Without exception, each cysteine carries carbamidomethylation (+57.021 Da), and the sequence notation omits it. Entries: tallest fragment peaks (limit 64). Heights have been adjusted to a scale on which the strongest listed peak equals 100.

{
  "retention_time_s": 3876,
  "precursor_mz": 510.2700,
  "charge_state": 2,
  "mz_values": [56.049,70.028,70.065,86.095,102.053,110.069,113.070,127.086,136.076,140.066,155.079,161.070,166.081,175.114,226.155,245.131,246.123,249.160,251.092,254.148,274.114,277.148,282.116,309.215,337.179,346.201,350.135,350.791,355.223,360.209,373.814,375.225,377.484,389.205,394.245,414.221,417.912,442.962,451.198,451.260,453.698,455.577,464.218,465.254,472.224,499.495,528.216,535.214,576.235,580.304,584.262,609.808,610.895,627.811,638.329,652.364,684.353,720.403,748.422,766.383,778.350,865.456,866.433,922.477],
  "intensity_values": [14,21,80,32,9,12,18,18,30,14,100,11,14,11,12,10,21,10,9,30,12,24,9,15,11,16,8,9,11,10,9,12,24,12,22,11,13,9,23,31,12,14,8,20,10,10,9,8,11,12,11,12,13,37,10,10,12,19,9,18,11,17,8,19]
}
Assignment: PGVWEYIR, 0.98
PTMs: none; Chemical formula: C49H70N12O12; Monoisotopic mass: 1018.5236 Da; Share of listed intensity explained: 39%; Bond coverage: 6 of 7; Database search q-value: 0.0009
Fragment ions: 155.08 (b2) | 70.07 (imm(P)) | 86.10 (imm(L/I)) | 451.26 (y3) | 136.08 (imm(Y)) | 254.15 (b3) | 922.48 (y7) | 127.09 (a2) | 766.38 (y5) | 865.46 (y6) | 580.30 (y4) | 226.16 (a3) | 175.11 (y1) | 102.05 (imm(E))

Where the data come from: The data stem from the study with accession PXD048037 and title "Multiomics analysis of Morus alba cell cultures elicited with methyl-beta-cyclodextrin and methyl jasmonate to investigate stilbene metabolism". The sample was taken from Morus alba. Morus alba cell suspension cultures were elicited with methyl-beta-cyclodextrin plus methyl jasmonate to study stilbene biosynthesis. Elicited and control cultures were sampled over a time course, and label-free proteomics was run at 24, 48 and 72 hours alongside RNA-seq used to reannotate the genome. Conditions of this sample: material: suspension culture cells; extract: total protein, phenol extraction, tryptic digest. Proteins were proteolysed with trypsin. Spectra were acquired by CID fragmentation; the instrument was 6550 iFunnel Q-TOF LC/MS.